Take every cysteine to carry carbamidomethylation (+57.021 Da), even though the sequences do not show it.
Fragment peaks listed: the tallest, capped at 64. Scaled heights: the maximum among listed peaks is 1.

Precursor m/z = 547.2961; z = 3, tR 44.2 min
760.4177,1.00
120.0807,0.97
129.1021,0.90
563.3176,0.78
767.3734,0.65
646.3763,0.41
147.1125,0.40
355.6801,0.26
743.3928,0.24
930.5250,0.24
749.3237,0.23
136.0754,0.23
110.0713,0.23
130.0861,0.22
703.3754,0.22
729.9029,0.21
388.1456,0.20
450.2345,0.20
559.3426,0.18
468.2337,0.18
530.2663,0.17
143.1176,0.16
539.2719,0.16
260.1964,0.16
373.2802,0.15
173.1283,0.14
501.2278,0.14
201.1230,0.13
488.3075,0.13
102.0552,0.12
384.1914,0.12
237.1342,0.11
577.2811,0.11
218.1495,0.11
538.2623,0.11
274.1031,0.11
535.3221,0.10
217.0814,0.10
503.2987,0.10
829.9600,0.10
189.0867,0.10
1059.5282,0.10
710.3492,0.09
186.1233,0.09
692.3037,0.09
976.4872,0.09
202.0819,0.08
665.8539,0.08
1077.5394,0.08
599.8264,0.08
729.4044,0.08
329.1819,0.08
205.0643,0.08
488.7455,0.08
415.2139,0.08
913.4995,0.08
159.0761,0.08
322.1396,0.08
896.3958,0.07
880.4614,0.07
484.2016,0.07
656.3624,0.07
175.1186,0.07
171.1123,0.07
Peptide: KSAYLM(ox)GLNSADLLK
Chance of being right: 0.99
Modifications: oxidation on M6; Elemental formula: C72H122N18O23S; Theoretical neutral mass: 1638.8651 Da; Precursor error: +0.8 ppm; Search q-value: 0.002; Neutral mass: 1638.866 Da
What each peak is: y1-H2O at 129.1021; y1-NH3 at 130.0861; imm Y at 136.0754; internal GL-CO at 143.1176; y1 at 147.1125; internal SA at 159.0761; internal GL at 171.1123; internal NS at 202.0819; internal M(ox)G at 205.0643; y2 at 260.1964; internal SAD at 274.1031; internal SAY at 322.1396; b6++ at 355.6801; y3 at 373.2802; b7++ at 384.1914; internal NSAD at 388.1456; b4 at 450.2345; y4 at 488.3075; b9-H2O++ at 488.7455; a5 at 535.3221; y5 at 559.3426; b5 at 563.3176; y6 at 646.3763; b7-CH4SO at 703.3754; b6 at 710.3492; y7-NH3 at 743.3928; y7 at 760.4177; b7 at 767.3734; b8 at 880.4614; y9-NH3 at 913.4995; y9 at 930.5250; b9-H2O at 976.4872

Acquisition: Sample: Homo sapiens. Recorded for this sample: material: right atrium biopsy; clinical group: mitral valve regurgitation; fraction: 3. Enzymatic digestion was performed using trypsin. Spectra from Q Exactive, fragmentation method HCD.